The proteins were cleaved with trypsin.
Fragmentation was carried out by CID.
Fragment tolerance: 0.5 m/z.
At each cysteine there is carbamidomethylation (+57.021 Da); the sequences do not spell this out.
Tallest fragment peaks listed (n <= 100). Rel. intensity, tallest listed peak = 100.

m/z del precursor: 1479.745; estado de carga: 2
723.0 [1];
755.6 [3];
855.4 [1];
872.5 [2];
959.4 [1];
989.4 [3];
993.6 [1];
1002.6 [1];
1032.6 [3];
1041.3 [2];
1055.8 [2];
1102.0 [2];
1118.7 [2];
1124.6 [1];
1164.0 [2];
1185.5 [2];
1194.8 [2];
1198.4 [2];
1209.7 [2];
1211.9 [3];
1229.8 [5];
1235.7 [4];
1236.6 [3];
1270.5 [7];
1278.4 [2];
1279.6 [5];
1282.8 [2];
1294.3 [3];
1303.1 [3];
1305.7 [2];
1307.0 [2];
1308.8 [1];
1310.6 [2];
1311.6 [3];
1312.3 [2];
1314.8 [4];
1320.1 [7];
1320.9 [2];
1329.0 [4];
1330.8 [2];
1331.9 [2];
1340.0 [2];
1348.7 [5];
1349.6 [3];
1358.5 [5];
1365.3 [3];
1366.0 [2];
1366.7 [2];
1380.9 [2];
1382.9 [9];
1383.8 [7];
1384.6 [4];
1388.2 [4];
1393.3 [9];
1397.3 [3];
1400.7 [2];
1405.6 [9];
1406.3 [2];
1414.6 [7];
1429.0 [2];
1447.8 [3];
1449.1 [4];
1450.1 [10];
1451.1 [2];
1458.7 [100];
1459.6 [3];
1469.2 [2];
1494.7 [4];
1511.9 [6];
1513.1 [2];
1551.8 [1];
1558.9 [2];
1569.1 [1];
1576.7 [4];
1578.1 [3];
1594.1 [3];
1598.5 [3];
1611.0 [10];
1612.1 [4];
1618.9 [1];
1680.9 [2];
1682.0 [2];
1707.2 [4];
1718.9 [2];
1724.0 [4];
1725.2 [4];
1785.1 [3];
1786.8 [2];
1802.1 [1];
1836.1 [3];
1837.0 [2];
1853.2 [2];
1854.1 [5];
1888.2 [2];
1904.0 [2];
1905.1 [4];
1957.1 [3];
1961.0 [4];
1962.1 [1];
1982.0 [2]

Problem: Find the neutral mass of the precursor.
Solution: 2957.475 Da [(m/z − 1.00728) × 2].

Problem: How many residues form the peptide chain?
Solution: Its length is 27 residues.

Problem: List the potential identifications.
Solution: SLEEGQEVSFEIVEGNRGPQASNVVK[Carbamyl]L
Confidence in the match: high, 85%

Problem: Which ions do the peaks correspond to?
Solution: 1211.9 y11; 1382.9 y13 +GN; 1511.9 y14 +E; 1611.0 y15 +V; 1724.0 y16 +I; 1853.2 y17 +E; 872.5 b8; 1235.7 b11 +SFE; 1348.7 b12 +I; 1447.8 b13 +V; 1576.7 b14 +E; 1904.0 b17 +GNR; 1961.0 b18 +G; 755.6 y7-H2O; 1836.1 y17-NH3; 1330.8 b12-H2O; 1558.9 b14-H2O; 1405.6 b26-H2O++ or b26-NH3++; 1236.6 b11 13C; 1331.9 b12-H2O 13C; 1349.6 b12 13C; 1383.8 y13 13C; 1513.1 y14 13C; 1612.1 y15 13C; 1725.2 y16 13C; 1837.0 y17-NH3 13C; 1962.1 b18 13C